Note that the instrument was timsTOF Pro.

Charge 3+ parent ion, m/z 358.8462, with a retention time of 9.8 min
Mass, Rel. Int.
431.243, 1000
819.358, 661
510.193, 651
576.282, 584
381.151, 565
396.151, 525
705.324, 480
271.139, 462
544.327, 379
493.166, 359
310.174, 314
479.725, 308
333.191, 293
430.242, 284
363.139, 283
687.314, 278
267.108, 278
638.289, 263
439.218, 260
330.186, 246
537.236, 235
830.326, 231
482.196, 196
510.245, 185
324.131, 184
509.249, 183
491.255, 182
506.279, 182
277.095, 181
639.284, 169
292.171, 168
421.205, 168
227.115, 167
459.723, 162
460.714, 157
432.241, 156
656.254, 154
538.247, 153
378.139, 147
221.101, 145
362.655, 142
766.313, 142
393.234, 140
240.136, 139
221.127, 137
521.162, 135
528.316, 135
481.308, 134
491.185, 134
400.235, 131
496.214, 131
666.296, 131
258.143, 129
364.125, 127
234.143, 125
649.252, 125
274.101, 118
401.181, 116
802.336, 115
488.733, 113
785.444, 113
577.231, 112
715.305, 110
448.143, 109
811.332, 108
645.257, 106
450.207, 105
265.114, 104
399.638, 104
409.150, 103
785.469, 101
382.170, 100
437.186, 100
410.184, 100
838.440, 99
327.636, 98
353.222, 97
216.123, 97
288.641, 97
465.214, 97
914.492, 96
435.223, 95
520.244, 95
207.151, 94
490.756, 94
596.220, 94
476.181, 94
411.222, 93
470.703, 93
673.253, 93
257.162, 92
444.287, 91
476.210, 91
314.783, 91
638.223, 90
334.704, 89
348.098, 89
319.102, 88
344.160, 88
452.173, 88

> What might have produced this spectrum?
VGVNEHEYK
Assignment confidence: confident, 99%

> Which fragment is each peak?
271.139 (int GVN), 288.641 (y4++), 310.174 (y2), 344.160 (y5-H2O++), 363.139 (int NEH-H2O), 378.139 (int EHE-H2O), 381.151 (int NEH), 396.151 (int EHE), 401.181 (y6-H2O++), 410.184 (y6++), 421.205 (y3-H2O), 439.218 (y3), 459.723 (y7++), 479.725 (y8-NH3++), 510.193 (int NEHE), 576.282 (y4), 687.314 (y5-H2O), 705.324 (y5), 802.336 (y6-NH3), 819.358 (y6)

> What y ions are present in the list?
y2, y3, y4, y5, y6 and y7.

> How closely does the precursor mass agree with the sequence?
m/z (calc) = 358.8453; error = +2.4 ppm.

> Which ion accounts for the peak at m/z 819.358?
The annotation at m/z 819.358 is y6, which stands for the last 6 residues (NEHEYK), charge 1+.